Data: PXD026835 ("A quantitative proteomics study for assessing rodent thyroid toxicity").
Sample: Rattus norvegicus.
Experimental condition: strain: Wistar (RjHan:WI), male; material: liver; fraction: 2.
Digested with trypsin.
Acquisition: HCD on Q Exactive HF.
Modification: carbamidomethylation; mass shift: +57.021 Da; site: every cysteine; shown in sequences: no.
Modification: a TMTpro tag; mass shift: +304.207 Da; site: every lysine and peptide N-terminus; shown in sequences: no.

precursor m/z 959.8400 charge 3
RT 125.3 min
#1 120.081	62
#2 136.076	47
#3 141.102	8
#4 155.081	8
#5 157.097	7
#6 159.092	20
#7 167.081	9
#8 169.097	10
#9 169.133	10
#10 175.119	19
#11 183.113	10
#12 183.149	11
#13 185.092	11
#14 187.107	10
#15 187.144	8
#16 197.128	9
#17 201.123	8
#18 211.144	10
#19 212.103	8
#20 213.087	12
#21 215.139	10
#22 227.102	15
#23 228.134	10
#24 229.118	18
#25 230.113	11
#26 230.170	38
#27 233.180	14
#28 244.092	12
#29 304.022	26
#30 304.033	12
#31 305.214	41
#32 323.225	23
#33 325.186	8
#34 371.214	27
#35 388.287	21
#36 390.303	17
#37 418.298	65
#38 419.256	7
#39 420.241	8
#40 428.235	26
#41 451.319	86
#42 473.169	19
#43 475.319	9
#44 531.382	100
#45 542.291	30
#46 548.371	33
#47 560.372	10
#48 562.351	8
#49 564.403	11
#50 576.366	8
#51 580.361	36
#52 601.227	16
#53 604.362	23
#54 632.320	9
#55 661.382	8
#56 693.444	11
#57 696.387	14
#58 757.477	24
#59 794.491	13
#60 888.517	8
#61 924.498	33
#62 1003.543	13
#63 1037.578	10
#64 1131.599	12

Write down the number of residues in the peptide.
Peptide length = 19 residues.

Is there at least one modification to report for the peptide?
Yes. Present: oxidation on M14.

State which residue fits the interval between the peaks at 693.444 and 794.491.
A difference of 101.047 is observed; it matches threonine (T), residue mass 101.048.

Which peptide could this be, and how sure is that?
LIPEMDQIFTDVEM(ox)TTLEK
Confidence: 99%

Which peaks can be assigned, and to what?
531.382 [b2] | 451.319 [y1] | 418.298 [b1] | 120.081 [imm F] | 305.214 [whole tag] | 580.361 [y2] | 757.477 [b4] | 473.169 [internal-PEMD] | 390.303 [a1] | 601.227 [internal-PEMDQ] | 794.491 [y4] | 1003.543 [b6] | 1131.599 [b7] | 693.444 [y3] | 888.517 [b5] | 562.351 [y2-H2O]

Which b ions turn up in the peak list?
b1, b2, b4, b5, b6 and b7.